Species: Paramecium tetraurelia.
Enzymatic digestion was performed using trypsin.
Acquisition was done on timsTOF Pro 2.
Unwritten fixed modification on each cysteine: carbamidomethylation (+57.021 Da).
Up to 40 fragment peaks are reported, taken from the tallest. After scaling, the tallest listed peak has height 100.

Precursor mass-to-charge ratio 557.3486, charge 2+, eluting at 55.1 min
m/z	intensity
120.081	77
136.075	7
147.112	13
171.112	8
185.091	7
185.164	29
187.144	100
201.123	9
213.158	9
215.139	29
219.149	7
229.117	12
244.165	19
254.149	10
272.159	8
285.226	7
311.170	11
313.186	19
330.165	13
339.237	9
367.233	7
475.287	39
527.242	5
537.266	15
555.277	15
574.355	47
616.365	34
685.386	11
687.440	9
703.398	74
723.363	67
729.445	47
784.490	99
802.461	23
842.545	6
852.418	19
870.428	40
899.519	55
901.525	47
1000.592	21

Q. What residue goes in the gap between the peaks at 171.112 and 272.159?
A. A residue mass of 101.048, that of threonine (T), matches the observed gap of 101.047.

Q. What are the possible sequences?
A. LGTILAISTPK
Est. probability: 0.99
Competing matches: -

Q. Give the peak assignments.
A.
147.112,y1
171.112,b2
244.165,y2
254.149,b3-H2O
272.159,b3
367.233,b4-H2O
616.365,y6
729.445,y7
1000.592,y10

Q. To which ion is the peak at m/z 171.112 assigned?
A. The peak at m/z 171.112 is the ion b2, which here means the first 2 residues (LG), charge 1+.